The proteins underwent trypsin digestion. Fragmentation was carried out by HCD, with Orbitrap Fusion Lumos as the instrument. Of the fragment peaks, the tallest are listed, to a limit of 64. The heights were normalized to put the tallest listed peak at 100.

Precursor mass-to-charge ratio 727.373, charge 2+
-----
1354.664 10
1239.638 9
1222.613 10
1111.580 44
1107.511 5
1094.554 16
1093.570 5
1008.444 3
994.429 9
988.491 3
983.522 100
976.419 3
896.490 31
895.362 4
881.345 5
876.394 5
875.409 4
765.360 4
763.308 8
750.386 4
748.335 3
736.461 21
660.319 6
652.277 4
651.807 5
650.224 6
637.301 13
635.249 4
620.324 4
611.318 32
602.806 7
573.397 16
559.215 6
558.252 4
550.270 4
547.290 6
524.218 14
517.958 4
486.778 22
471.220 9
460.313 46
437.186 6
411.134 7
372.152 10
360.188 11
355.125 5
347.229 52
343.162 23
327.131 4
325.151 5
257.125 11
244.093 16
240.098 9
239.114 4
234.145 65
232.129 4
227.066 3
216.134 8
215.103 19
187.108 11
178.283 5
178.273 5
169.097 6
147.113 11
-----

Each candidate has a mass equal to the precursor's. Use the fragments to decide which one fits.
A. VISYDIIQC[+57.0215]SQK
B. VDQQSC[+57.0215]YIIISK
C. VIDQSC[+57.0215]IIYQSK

Chosen: B (VDQQSC[+57.0215]YIIISK). The b and y ion matches total 2 for A, 19 for B and 3 for C.

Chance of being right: 0.99
What each peak is:
m/z 147.113: y1
m/z 234.145: y2
m/z 347.229: y3
m/z 460.313: y4
m/z 573.397: y5
m/z 736.461: y6
m/z 896.490: y7
m/z 983.522: y8
m/z 1111.580: y9
m/z 1239.638: y10
m/z 620.324: y10(2+)
m/z 1354.664: y11
m/z 215.103: b2
m/z 343.162: b3
m/z 471.220: b4
m/z 558.252: b5
m/z 881.345: b7
m/z 994.429: b8
m/z 1107.511: b9
m/z 216.134: y2-H2O
m/z 1093.570: y9-H2O
m/z 1094.554: y9-NH3
m/z 547.290: y9-H2O(2+)
m/z 1222.613: y10-NH3
m/z 611.318: y10-H2O(2+)
m/z 325.151: b3-H2O
m/z 976.419: b8-H2O
m/z 187.108: a2
m/z 244.093: int DQ
m/z 257.125: int QQ
m/z 372.152: int DQQ
m/z 411.134: int SC[+57.0215]Y
m/z 437.186: int C[+57.0215]YI
m/z 524.218: int SC[+57.0215]YI
m/z 550.270: int C[+57.0215]YII